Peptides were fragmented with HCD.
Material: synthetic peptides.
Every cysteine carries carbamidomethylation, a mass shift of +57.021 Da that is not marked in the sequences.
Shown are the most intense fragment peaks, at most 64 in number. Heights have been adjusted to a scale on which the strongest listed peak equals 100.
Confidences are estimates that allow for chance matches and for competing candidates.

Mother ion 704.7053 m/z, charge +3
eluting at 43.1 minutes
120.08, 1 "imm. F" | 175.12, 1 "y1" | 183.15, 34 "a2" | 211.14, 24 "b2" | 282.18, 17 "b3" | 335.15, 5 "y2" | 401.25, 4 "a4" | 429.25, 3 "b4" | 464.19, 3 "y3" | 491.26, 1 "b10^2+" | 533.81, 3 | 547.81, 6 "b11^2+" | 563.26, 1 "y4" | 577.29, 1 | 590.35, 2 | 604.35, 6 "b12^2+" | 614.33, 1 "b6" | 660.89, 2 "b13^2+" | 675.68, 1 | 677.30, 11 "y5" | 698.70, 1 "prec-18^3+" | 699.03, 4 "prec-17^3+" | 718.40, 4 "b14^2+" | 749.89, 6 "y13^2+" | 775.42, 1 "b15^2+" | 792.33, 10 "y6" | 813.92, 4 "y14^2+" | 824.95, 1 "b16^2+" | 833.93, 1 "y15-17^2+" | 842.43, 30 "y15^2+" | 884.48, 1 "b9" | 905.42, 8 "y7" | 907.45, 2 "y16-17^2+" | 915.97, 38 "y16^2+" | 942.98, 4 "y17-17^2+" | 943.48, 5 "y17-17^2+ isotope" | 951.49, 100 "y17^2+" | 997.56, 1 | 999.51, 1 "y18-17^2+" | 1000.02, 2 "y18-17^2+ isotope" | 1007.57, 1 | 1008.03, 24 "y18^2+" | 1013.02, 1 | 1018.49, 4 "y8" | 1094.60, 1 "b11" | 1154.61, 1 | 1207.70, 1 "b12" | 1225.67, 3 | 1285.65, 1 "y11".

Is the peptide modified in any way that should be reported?
No, none to report.

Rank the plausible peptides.
PLAFGQGRGPILLDNVECR - confident, 99%

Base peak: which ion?
m/z 951.49 is due to y17^2+, that is, the last 17 residues (AFGQGRGPILLDNVECR), charge 2+.

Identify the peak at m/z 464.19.
m/z 464.19 = y3; the last 3 residues (ECR), charge 1+.

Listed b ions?
b2, b3, b4, b6, b9, b10, b11, b12, b13, b14, b15 and b16.

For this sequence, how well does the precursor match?
Taking 704.7055 as the calculated m/z, the error equals -0.2 ppm.